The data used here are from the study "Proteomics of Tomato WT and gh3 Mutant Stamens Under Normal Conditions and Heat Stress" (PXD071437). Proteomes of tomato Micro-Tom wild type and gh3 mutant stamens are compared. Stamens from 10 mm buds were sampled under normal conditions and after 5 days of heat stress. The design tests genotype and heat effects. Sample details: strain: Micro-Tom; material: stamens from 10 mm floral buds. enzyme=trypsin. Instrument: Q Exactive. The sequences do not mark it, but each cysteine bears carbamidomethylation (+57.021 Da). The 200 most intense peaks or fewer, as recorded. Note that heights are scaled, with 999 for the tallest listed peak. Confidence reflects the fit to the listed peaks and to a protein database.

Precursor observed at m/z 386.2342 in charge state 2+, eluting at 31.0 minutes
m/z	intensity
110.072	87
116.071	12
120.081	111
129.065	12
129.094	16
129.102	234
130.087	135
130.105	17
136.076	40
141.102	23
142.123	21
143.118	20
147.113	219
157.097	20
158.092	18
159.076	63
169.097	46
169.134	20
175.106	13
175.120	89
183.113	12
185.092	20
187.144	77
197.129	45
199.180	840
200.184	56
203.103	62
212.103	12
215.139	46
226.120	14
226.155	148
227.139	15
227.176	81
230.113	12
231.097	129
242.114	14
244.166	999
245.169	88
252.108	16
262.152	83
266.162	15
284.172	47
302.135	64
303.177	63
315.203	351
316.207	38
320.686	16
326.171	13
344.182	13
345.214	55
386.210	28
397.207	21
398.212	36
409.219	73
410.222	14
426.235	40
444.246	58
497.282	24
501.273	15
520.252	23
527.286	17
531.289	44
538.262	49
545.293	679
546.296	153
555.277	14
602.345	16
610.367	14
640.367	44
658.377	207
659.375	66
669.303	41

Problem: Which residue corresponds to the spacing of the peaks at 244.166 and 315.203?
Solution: Gap of 71.037 observed, consistent with residue mass 71.037 for alanine (A).

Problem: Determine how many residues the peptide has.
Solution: A total of 7 residues.

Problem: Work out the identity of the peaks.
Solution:
* 147.113 = y1 +K
* 244.166 = y2 +P
* 315.203 = y3 +A
* 444.246 = y4 +E
* 545.293 = y5 +T
* 658.377 = y6 +I
* 227.176 = b2 +LI
* 129.102 = y1-H2O
* 130.087 = y1-NH3
* 226.155 = y2-H2O
* 227.139 = y2-NH3
* 426.235 = y4-H2O
* 527.286 = y5-H2O
* 640.367 = y6-H2O
* 320.686 = y6-H2O++
* 199.180 = a2
* 141.102 = internal AP-CO
* 169.097 = internal AP
* 187.144 = internal IT-CO
* 197.129 = internal IT-H2O
* 203.103 = internal TE-CO
* 215.139 = internal IT
* 231.097 = internal TE
* 302.135 = internal TEA
* 326.171 = internal ITE-H2O
* 344.182 = internal ITE
* 130.105 = y1-H2O M+1
* 200.184 = a2 M+1
* 245.169 = y2 M+1
* 316.207 = y3 M+1
* 546.296 = y5 M+1
* 659.375 = y6 M+1

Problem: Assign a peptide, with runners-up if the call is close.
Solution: LITEAPK
Probability: 99%

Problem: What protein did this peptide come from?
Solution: 40S ribosomal protein S25 (LOC101261290, A0A3Q7F3F2), residues 51 to 57.